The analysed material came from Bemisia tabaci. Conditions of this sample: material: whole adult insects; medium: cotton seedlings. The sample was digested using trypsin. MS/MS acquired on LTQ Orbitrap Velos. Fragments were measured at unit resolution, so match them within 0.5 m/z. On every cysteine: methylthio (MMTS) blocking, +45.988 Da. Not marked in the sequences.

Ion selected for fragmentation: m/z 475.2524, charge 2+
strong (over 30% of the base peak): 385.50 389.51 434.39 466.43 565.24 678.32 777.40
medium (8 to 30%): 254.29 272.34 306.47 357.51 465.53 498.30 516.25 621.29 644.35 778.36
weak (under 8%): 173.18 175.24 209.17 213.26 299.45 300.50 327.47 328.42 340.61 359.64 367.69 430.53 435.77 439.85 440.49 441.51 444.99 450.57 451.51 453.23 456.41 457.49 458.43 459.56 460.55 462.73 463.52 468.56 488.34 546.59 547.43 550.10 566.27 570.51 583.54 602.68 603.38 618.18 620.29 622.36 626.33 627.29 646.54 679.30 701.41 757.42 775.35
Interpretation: ATVLMQMR, almost certain, 99%
Formula: C39H72N12O11S2
Bond coverage: 6 of 7
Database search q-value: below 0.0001
Protein: U8 snoRNA-decapping enzyme (BEMITA_LOCUS3902, A0A9P0F1N3)
Measured neutral mass: 948.490 Da
Assigned peaks: 565.24 y4; 678.32 y5; 466.43 prec-H2O++; 777.40 y6; 389.51 y6++; 434.39 y3; 254.29 b3-H2O; 516.25 b5; 272.34 b3; 498.30 b5-H2O; 778.36 y6 isotope; 644.35 b6; 173.18 b2; 775.35 b7; 566.27 y4 isotope; 679.30 y5 isotope; 626.33 b6-H2O; 175.24 y1; 757.42 b7-H2O; 488.34 a5